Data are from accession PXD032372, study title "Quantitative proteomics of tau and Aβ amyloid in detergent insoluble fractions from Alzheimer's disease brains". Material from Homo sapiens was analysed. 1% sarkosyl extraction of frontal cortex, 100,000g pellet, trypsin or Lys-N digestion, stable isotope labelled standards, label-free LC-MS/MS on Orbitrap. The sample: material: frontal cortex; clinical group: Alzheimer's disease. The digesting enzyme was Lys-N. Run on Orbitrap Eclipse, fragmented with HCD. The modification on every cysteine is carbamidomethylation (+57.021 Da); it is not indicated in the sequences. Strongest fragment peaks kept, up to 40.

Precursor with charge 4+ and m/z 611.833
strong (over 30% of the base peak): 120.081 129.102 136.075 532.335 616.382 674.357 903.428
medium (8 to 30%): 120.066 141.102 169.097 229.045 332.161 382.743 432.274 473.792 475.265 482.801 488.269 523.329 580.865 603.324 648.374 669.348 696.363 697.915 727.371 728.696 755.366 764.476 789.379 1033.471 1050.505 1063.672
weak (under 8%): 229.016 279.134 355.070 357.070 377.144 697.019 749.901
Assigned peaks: 120.07 y1+ +T; 475.27 y4+ +RQA; 603.32 y5+ +Q; 674.36 y6+ +A; 789.38 y7+ +D; 903.43 y8+ +N; 1050.51 y9+ +F; 697.02 y19+++; 129.10 b2++ +KK; 764.48 b7+; 382.74 b7++; 432.27 b8++ +V; 482.80 b9++ +T; 1063.67 b10+ +V; 532.34 b10++; 580.87 b11++ +P; 616.38 b12++ +A; 697.92 b13++ +Y; 1033.47 y9-NH3+; 648.37 b6-NH3+; 473.79 b9-H2O++; 523.33 b10-H2O++; 141.10 internal-PA-CO; 169.10 internal-PA; 332.16 internal-PAY; 377.14 internal-FND; 120.08 F immonium; 136.08 Y immonium
Sequences that fit: {"KKVTHAVVTVPAYFNDAQRQAT": "99%"}
Mods: none | Formula: C109H174N32O32 | Bond coverage: 15 of 21 | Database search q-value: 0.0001 | Protein's organism: Homo sapiens | Residues the ladder does not order: T4-V7, R19-A21